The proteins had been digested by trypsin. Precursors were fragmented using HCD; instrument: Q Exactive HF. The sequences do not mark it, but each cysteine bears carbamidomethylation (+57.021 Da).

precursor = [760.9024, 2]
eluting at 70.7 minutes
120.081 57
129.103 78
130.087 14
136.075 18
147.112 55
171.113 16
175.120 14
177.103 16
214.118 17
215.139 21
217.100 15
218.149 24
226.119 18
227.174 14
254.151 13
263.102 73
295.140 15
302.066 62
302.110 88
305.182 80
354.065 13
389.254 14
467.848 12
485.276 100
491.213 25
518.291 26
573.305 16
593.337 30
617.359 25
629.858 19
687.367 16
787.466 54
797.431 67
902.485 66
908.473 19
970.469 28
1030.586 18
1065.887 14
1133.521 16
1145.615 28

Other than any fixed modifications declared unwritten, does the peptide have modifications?
Yes (deamidation on N6).

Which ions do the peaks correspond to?
m/z 120.081: Imm-F
m/z 129.103: y_1-H2O
m/z 130.087: y_1-NH3
m/z 147.112: y_1
m/z 171.113: internal GI
m/z 214.118: internal VN
m/z 218.149: y_2
m/z 263.102: b_2
m/z 305.182: y_3
m/z 491.213: b_4
m/z 518.291: y_5
m/z 573.305: y_11++
m/z 617.359: y_6
m/z 629.858: y_12++
m/z 687.367: y_13++
m/z 787.466: y_8
m/z 902.485: y_9
m/z 1030.586: y_10
m/z 1145.615: y_11

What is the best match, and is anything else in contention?
FDIDKN(+0.98)GIVNVSAK
Confidence in the match: 99%

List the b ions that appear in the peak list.
b2 and b4.

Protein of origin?
Chaperone protein DnaK (dnaK, A0A3S6QVZ6, Liquorilactobacillus nagelii), residues 447 to 460 (other genes whose proteins hold it: 1).

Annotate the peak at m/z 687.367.
The peak at m/z 687.367 comes from y_13++, that is, the last 13 residues (DIDKNGIVNVSAK), charge 2+.

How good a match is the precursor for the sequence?
A theoretical m/z of 760.9014 puts the error at +1.3 ppm.